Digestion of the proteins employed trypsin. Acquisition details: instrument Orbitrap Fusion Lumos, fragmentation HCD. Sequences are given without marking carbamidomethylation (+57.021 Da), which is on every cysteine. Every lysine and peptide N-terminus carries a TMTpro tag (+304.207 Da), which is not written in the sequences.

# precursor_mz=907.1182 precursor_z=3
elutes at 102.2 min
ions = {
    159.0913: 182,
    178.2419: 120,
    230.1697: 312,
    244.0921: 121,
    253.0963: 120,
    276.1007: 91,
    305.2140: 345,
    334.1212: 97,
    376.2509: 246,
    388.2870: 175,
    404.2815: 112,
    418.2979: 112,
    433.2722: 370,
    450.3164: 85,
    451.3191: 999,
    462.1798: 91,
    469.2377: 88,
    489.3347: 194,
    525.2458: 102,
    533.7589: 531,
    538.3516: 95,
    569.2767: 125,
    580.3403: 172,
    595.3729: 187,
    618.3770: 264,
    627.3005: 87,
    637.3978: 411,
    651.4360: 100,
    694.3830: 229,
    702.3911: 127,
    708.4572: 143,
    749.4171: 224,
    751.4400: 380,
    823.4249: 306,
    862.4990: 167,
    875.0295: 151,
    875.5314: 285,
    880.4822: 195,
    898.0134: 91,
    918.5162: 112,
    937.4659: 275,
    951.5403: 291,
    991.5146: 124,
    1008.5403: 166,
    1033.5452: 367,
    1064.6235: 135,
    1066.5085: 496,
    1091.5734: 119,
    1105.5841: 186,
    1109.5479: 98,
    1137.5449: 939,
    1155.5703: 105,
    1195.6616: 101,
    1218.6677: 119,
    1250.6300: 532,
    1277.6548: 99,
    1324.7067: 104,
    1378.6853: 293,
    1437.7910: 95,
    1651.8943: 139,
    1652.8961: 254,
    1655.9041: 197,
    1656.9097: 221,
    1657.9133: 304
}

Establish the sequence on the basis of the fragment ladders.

The precursor sits at m/z 907.1182 with charge 3+, so the neutral mass is 2718.333 Da.

The y series goes from the C-terminus, and its starting value is water plus a proton (19.018):
y1 451.3191: +432.3013 = K(+304.21)
y2 637.3978: +186.0787 = W
y3 751.4400: +114.0422 = N
y4 880.4822: +129.0422 = E
y5 1008.5403: +128.0581 = Q
y6 1155.5703: +147.0300 = M(+15.99)
Delta (MH+ - last y): 1563.77 = unidentified residues

b fragments, read from the N-terminus, starting with one proton (1.007):
b1 433.2722: +432.2649 = Q with the terminal +304.21
b2 580.3403: +147.0681 = F
b3 694.3830: +114.0427 = N
b4 823.4249: +129.0419 = E
b5 937.4659: +114.0410 = N
b6 1066.5085: +129.0426 = E
b7 1137.5449: +71.0364 = A
b8 1250.6300: +113.0851 = L/I
b9 1378.6853: +128.0553 = Q

The complement of y 1155.5703 lies 186.09 from b 1378.6853: W

The match is QFNENEAIQWM[Oxidation]QENWK (calculated mass 2718.336 Da). The steps do not tell L from I, so the letters chosen there are not shown by the ladders.

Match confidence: confident
What each peak is: {"159.0913": "Imm-W", "244.0921": "internal NE", "276.1007": "internal M[Oxidation]Q", "305.2140": "cleaved tag", "334.1212": "internal WM[Oxidation]", "433.2722": "b1+", "451.3191": "y1+", "462.1798": "internal QWM[Oxidation]", "580.3403": "b2+", "637.3978": "y2+", "694.3830": "b3+", "751.4400": "y3+", "823.4249": "b4+", "880.4822": "y4+", "937.4659": "b5+", "991.5146": "y5-NH3+", "1008.5403": "y5+", "1066.5085": "b6+", "1091.5734": "y6-CH4SO+", "1109.5479": "a7+", "1137.5449": "b7+", "1155.5703": "y6+", "1250.6300": "b8+", "1277.6548": "y7-CH4SO+", "1378.6853": "b9+"}